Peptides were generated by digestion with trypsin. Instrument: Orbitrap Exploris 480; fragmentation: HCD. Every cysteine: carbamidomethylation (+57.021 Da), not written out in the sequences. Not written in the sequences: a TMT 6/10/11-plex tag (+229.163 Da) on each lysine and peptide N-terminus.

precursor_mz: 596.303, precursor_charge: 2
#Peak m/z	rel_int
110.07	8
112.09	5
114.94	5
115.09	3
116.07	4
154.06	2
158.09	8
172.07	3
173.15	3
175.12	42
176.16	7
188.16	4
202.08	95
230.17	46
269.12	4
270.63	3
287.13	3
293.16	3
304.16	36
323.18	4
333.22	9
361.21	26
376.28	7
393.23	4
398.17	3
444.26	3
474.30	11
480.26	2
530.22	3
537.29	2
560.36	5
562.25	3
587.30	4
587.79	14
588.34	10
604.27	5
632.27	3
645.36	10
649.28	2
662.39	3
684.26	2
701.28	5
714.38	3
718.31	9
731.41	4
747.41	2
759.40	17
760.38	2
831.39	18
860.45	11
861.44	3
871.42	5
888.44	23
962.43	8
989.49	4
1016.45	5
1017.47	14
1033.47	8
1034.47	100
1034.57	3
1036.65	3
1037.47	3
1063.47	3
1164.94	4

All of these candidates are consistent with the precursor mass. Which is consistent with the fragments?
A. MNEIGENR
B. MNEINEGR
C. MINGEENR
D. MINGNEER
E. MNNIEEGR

Answer D: MINGNEER. Matching b and y ions: 4 for A, 4 for B, 9 for C, 11 for D and 4 for E.

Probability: 99%
Peak identities: 112.09 Imm-R-NH3, 158.09 y1-NH3, 172.07 internal NG, 175.12 y1, 230.17 intact tag, 287.13 y2-NH3, 304.16 y2, 333.22 a1, 361.21 b1, 474.30 b2, 530.22 y4-NH3, 587.30 precursor-H2O++, 587.79 precursor-NH3++, 588.34 b3, 604.27 y5, 645.36 b4, 701.28 y6-NH3, 718.31 y6, 731.41 a5, 759.40 b5, 831.39 y7, 860.45 a6, 871.42 b6-NH3, 888.44 b6